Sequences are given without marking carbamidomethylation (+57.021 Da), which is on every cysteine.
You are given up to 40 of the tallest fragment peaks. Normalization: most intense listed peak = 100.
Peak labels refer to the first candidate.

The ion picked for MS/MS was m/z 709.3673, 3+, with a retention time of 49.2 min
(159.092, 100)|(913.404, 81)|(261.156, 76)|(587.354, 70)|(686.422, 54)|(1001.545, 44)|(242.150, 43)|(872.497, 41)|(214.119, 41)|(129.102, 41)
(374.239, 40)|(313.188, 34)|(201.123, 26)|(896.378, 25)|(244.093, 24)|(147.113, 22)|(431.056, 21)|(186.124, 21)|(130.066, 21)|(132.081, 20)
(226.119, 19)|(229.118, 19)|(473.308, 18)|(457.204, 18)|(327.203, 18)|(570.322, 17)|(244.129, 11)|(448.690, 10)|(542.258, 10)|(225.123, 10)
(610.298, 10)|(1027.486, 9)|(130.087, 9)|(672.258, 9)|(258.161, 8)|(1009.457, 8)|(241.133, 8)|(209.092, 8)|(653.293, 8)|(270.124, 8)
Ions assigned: 147.113 y1 +K | 261.156 y2 +N | 374.239 y3 +L | 473.308 y4 +V | 587.354 y5 +N | 686.422 y6 +V | 872.497 y7 +W | 1001.545 y8 +E | 242.150 b2 +LQ | 313.188 b3 +A | 542.258 b5 +ND | 913.404 b8 +QQD | 129.102 y1-H2O | 130.087 y1-NH3 | 244.129 y2-NH3 | 570.322 y5-NH3 | 225.123 b2-NH3 | 653.293 b6-NH3 | 896.378 b8-NH3 | 1009.457 b9-NH3 | 186.124 internal VN-CO | 201.123 internal DL-CO | 214.119 internal VN | 229.118 internal DL | 244.093 internal DQ | 327.203 internal NVL | 159.092 imm(W)
Best hit: LQANDQQDLVEWVNVLNK [0.99]
Modifications: none | Elemental formula: C93H148N26O31 | Mass error: -0.1 ppm | Explained intensity: 84% | Cleavages seen: 12 of 17 | From protein: Pleckstrin homology domain-containing family A member 1 (PLEKHA1, Q9HB21) | Organism: Homo sapiens | Precursor neutral mass: 2125.080 Da

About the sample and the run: The material is from Homo sapiens. Precursors were fragmented using HCD.